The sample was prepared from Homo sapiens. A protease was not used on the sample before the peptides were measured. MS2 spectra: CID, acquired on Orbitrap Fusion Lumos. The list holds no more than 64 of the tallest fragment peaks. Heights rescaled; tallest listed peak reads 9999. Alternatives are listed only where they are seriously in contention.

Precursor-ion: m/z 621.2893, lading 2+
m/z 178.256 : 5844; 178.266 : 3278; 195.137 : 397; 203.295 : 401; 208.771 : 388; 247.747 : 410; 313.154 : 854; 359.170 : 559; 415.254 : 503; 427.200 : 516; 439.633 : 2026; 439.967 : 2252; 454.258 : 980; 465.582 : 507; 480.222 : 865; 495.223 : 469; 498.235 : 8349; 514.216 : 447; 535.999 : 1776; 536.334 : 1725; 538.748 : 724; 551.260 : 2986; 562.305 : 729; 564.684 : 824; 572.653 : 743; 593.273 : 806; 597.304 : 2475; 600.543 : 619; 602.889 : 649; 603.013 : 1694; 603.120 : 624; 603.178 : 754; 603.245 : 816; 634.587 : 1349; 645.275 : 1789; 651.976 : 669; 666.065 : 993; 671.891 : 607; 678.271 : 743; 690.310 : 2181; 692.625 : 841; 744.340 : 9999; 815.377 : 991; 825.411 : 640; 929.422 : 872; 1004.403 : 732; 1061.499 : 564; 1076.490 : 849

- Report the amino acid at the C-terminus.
  Phenylalanine, written F.

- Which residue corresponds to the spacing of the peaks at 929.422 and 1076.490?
  The gap amounts to 147.068; the matching residue is phenylalanine (F) at residue mass 147.068.

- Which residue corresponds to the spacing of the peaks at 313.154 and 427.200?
  Gap: 114.046 | Match: asparagine (N) | Residue mass: 114.043

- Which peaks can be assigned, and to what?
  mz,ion
313.154,y2
427.200,y3
498.235,y4
597.304,y5
825.411,y7
645.275,b6
744.340,b7
815.377,b8
929.422,b9
1076.490,b10
480.222,y4-H2O

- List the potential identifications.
  SEAEDLVANFF [99%]

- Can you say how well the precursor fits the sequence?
  The theoretical m/z is 621.2879, which gives an error of +2.3 ppm.